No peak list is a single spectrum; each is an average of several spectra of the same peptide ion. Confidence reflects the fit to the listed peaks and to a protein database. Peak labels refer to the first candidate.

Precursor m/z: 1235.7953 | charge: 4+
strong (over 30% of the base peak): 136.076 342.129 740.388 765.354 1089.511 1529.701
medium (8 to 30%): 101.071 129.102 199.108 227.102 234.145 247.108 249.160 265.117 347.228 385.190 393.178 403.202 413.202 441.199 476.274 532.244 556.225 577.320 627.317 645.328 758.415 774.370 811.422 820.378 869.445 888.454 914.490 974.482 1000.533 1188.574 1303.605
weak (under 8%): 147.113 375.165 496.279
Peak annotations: 147.11 y1; 234.15 y2; 347.23 y3; 476.27 y4; 577.32 y5; 740.39 y6; 811.42 y7; 974.48 y8; 1089.51 y9; 1188.57 y10; 1303.61 y11; 1529.70 y13; 765.35 y13++; 403.20 b4; 645.33 b6; 758.42 b7; 1000.53 b9; 129.10 y1-H2O; 820.38 y14-H2O++; 385.19 b4-H2O; 627.32 b6-H2O; 869.45 b8-H2O; 199.11 int. PE-CO; 227.10 int. PE; 247.11 int. YT-H2O; 265.12 int. YT; 342.13 int. PED; 375.17 int. YTQ-H2O; 393.18 int. YTQ; 441.20 int. PEDV; 556.23 int. PEDVD; 101.07 imm Q; 136.08 imm Y
Sequence: IGMTLEIELGC(cam)TGGEEDGVDNSHM(ox)DASALYTQPEDVDYAYTELSK
ID confidence: 0.90
Next best: -
PTMs: carbamidomethylation on C11 and oxidation on M24; Chemical formula: C208H319N51O82S3; Theoretical neutral mass: 4939.1522 Da; Intensity explained: 92%; Bonds covered: 16 of 44; Taxon: Escherichia coli; Residues the ladder does not order: I1-T4, L5-E6, E8-L9, G10-Q32, P33-E34

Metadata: The specimen is from Escherichia coli. The method of fragmentation was HCD.